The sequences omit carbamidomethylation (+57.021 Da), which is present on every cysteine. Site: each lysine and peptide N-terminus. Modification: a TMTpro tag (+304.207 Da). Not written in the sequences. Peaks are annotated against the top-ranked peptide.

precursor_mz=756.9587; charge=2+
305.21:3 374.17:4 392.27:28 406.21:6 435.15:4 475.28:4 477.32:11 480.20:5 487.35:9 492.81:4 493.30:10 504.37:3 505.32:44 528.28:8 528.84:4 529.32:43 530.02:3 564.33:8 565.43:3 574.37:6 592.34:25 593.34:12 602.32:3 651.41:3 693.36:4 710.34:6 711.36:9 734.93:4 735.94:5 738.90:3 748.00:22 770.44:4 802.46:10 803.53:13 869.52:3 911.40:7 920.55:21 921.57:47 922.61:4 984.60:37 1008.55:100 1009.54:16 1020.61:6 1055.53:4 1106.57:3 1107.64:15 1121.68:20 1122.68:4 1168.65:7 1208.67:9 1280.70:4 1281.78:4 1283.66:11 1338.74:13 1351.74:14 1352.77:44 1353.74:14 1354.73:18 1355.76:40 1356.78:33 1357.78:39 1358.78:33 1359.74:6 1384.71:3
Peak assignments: y5 529.32; y9 911.40; y10 +P 1008.55; y11 +L 1121.68; b1 +S 392.27; b2 +L 505.32; b3 +P 602.32; b5 +PA 770.44; b6 +V 869.52; b7 +D 984.60; b8 +A 1055.53; b9 +I 1168.65; b11 +VA 1338.74; b2-H2O 487.35; a2 477.32; a3 574.37; p-H2O²⁺ 748.00; y10 13C 1009.54; y11 13C 1122.68
Best match: SLPPAVDAIVAR
Certainty: confident, 99%
Runners-up: n/a
PTMs: only the fixed ones; Formula: C62[13C]7H118N16[15N]2O19; Monoisotopic mass: 1511.8996 Da; Error: +2.1 ppm; Explained intensity: 42%; Backbone bonds with an ion: 9 of 11; Taxon: Streptomyces formicae; Precursor neutral mass: 1511.903 Da; Order not fixed by the main ion series: P4-A5, V10-A11

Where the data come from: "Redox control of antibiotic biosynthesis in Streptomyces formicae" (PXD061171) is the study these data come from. Species of origin: Streptomyces formicae. Enzyme: trypsin. How were the spectra acquired? On Orbitrap Eclipse, using CID. The fragment scans are low resolution (about ±0.5 m/z).